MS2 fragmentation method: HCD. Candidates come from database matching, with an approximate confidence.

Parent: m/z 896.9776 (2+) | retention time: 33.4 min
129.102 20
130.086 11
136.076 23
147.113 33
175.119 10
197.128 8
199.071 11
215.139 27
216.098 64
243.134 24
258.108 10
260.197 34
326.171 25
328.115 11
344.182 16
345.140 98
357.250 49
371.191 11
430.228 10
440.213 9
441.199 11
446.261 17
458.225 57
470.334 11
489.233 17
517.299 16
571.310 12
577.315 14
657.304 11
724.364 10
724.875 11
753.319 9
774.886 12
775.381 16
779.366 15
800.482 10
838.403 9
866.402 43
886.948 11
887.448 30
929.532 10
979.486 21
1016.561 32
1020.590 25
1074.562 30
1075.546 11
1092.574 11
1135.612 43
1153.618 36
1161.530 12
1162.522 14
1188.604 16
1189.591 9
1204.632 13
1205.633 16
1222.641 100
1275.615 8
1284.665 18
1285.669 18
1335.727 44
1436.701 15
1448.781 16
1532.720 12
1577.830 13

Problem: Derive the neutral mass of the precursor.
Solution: (m/z − 1.00728) × 2 = 1791.941 Da.

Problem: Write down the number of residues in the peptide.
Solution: Residues: 16.

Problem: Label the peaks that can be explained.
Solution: 147.11 -> y1 +K, 260.20 -> y2 +L, 357.25 -> y3 +P, 470.33 -> y4 +L, 1020.59 -> y9, 1135.61 -> y10 +N(deam), 1222.64 -> y11 +S, 1335.73 -> y12 +L, 216.10 -> b2 +SQ, 345.14 -> b3 +E, 458.23 -> b4 +L, 571.31 -> b5 +L, 1436.70 -> b13, 129.10 -> y1-H2O, 130.09 -> y1-NH3, 1204.63 -> y11-H2O, 199.07 -> b2-NH3, 328.12 -> b3-NH3, 440.21 -> b4-H2O, 441.20 -> b4-NH3, 430.23 -> a4, 258.11 -> QE internal, 371.19 -> QEL internal, 1205.63 -> y11-H2O isotope

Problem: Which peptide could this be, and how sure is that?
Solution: SQELLSN(deam)GELNHLPLK
Match confidence: very high, 98%
Looks chimeric with: EITYMHSEGILAGELK/2 at m/z 895.95, with 243.13 -> b2, 344.18 -> b3, 446.26 -> y4, 517.30 -> y5, 800.48 -> y8, 929.53 -> y9, 1016.56 -> y10, 1153.62 -> y11, 1161.53 -> b10, 1284.67 -> y12